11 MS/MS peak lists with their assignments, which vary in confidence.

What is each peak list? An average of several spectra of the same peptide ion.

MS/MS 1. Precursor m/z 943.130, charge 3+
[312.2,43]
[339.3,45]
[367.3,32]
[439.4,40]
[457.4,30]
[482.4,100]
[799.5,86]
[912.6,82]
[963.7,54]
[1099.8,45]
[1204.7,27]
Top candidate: LVGNVFSSVASSYDLM(ox)NDLMSVGLHR (50%) or LVGNVFSSVASSYDLMNDLM(ox)SVGLHR (5%) or something unlisted (45%)
Positional isomers that this scan does not fully resolve.
Assignments (top candidate): 482.4 is y4; 799.5 is y7; 912.6 is y8; 1099.8 is y20(2+); 312.2 is y2; 367.3 is b4-NH3

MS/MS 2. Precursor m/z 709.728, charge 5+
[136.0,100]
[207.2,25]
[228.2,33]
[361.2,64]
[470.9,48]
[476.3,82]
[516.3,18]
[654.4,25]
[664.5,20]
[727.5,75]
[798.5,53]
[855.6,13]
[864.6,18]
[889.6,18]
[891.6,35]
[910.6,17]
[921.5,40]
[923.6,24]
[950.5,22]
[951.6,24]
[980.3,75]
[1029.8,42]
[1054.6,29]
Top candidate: LNPHAMQEAANYFVGIHDFTSFANAAHNDGER (90%)
Molecular formula: C155H222N46O49S | Monoisotopic mass: 3543.6014 Da | Bond coverage: 11 of 31 | Order taken from the database: L1-N2, P3-M6, Q7-E8, A9-F13, I16-F22, A23-A25, H27-N28, G30-R32
Assignments: 136.0 is imm. Y; 476.3 is y4; 727.5 is y6; 980.3 is y18(2+); 361.2 is y3; 798.5 is y7; 1029.8 is y19(2+); 921.5 is b8; 228.2 is b2; 1054.6 is y10; 951.6 is y17(2+); 664.5 is b6; 516.3 is b5-NH3

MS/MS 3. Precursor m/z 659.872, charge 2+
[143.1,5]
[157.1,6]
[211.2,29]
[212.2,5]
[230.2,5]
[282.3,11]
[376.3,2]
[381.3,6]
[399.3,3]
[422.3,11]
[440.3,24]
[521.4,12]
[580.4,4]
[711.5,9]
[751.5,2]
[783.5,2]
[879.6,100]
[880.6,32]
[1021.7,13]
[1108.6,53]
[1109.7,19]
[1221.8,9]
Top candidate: PLSAAPALAPAPDK (90%)
Molecular formula: C60H99N15O18 | Monoisotopic mass: 1317.7293 Da | Bond coverage: 5 of 13 | Order taken from the database: P6-A7, L8-K14
Assignments: 879.6 is y9; 1108.6 is y12; 880.6 is y9 iso1; 211.2 is b2; 440.3 is b5; 1109.7 is y12 iso1; 1021.7 is y11; 422.3 is b5-H2O; 711.5 is y7; 1221.8 is y13

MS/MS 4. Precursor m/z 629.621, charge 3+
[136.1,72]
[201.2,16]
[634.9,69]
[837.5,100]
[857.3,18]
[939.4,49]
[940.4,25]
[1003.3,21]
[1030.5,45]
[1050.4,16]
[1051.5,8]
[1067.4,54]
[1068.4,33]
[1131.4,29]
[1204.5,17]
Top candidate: NVYEIHQM(ox)YEGGFQR (90%)
Molecular formula: C83H119N23O26S | Monoisotopic mass: 1885.8417 Da | Bond coverage: 5 of 14 | Order taken from the database: N1-V2, Y3-I5, M8-Q14
Assignments: 837.5 is y13(2+); 136.1 is imm. Y; 634.9 is y10(2+); 1131.4 is y9; 1003.3 is y8; 857.3 is b14(2+)

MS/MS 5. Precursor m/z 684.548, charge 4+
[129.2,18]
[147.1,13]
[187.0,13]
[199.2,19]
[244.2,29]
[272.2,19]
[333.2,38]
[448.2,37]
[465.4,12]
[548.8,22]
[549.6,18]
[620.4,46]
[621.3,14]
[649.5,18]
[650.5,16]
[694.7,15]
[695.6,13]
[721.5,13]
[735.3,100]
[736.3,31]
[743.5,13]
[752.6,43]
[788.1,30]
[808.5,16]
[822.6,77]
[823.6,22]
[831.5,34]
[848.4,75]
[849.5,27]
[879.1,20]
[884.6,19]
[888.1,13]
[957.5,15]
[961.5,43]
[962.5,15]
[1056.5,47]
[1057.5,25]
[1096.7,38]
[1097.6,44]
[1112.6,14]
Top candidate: LHFHDC(cam)FVN(deam)GC(cam)DASILLDGDDGEK (99%)
Molecular formula: C116H171N31O42S2 | Monoisotopic mass: 2734.1639 Da | Bond coverage: 13 of 23 | Order taken from the database: L1-F7, N9-C11, G19-D20, G22-E23
Assignments: 735.3 is y7; 822.6 is b14-H2O(2+); 848.4 is y8; 1056.5 is b8; 620.4 is y6; 752.6 is b12(2+); 961.5 is y9; 333.2 is y3; 448.2 is y4; 831.5 is b14(2+); 736.3 is y7 iso1; 788.1 is b13(2+); 849.5 is y8 iso1; 879.1 is b15-H2O(2+); 129.2 is y1-H2O; 962.5 is y9 iso1; 957.5 is b7; 694.7 is b11(2+); 621.3 is y6 iso1; 888.1 is b15(2+); 147.1 is y1; 743.5 is b12-H2O(2+)

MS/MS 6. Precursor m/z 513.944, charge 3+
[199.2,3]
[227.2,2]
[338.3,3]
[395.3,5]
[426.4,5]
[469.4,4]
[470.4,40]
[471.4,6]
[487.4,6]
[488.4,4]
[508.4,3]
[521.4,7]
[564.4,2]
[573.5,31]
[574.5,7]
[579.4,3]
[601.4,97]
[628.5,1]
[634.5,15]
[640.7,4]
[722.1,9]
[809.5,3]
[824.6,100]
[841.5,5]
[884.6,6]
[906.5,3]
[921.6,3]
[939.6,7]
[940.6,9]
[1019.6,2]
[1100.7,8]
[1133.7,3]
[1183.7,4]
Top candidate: PNEVSEHIINFIK (90%)
Molecular formula: C70H110N18O21 | Monoisotopic mass: 1538.8093 Da | Bond coverage: 6 of 12 | Order taken from the database: N2-V4, S5-E6, H7-I8, F11-K13
Assignments: 634.5 is y5; 722.1 is y12(2+); 1100.7 is y9; 521.4 is y4; 884.6 is y7; 1133.7 is b10; 906.5 is b8; 1019.6 is b9

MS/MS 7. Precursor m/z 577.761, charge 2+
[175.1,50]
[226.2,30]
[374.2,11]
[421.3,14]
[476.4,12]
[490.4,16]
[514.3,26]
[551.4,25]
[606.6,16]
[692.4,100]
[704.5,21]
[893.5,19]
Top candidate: M(ox)DAEAAFAGAGK (60%) or something unlisted (40%)
Assignments: 692.4 is y8

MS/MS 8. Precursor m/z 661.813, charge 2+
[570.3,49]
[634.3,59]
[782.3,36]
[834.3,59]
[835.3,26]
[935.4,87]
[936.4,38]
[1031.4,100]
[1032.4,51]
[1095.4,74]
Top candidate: NLC(cam)TEAGM(ox)AAIR (90%)
Molecular formula: C52H91N17O19S2 | Monoisotopic mass: 1321.6119 Da | Bond coverage: 4 of 11 | Order taken from the database: N1-L2, E5-A6, G7-R12
Assignments: 935.4 is y9; 1095.4 is y10; 834.3 is y8; 634.3 is y6; 936.4 is y9 iso1; 835.3 is y8 iso1

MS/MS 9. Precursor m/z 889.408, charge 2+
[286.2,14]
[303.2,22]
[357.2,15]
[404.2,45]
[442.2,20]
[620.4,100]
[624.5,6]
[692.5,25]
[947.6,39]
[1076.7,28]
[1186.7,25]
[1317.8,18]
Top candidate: NEC(cam)GIEEGVVAGMPSTK (60%) or something unlisted (40%)
Assignments: 620.4 is y6; 404.2 is b3; 1186.7 is y12-H2O; 1317.8 is y13

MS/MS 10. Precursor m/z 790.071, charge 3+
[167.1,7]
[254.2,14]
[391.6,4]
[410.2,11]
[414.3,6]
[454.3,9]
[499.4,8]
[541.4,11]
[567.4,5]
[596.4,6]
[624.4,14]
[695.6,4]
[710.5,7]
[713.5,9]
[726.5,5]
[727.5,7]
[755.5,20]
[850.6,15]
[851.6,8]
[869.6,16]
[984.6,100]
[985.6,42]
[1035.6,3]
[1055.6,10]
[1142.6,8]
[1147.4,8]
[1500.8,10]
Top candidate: LGAGLDDLLPSSSSAPSSATSGHLK (90%)
Molecular formula: C100H166N28O38 | Monoisotopic mass: 2367.1918 Da | Bond coverage: 9 of 24 | Order taken from the database: L1-G4, L5-L8, P10-S13, P16-S18, A19-T20, G22-K25
Assignments: 984.6 is y10; 985.6 is y10 iso1; 755.5 is b8; 869.6 is y9-H2O; 850.6 is b9-H2O; 624.4 is b7-H2O or y6-H2O; 541.4 is y5; 1500.8 is y16; 1055.6 is y11; 713.5 is y7; 454.3 is y4; 1142.6 is y12; 499.4 is a6; 851.6 is b9-H2O iso1; 1035.6 is y21(2+)

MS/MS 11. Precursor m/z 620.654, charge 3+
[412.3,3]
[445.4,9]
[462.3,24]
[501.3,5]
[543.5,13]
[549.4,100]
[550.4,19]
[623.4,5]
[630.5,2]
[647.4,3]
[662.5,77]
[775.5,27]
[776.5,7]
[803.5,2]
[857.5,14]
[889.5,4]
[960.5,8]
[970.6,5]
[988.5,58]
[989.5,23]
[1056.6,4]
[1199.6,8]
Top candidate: MGLWHEYAPLISSLSR (90%)
Molecular formula: C85H130N22O23S | Monoisotopic mass: 1858.9400 Da | Bond coverage: 5 of 15 | Taxon: Zea mays | Order taken from the database: M1-A8, S13-R16
Assignments: 549.4 is y5; 662.5 is y6; 988.5 is b8; 775.5 is y7; 462.3 is y4; 989.5 is b8 iso1; 550.4 is y5 iso1; 543.5 is b9(2+); 445.4 is y4-NH3; 960.5 is a8; 776.5 is y7 iso1; 970.6 is b8-H2O; 889.5 is a7; 647.4 is b11-H2O(2+)

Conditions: Taxon: Zea mays. For these spectra the fragmentation method was HCD. Fragment tolerance: 0.5 m/z.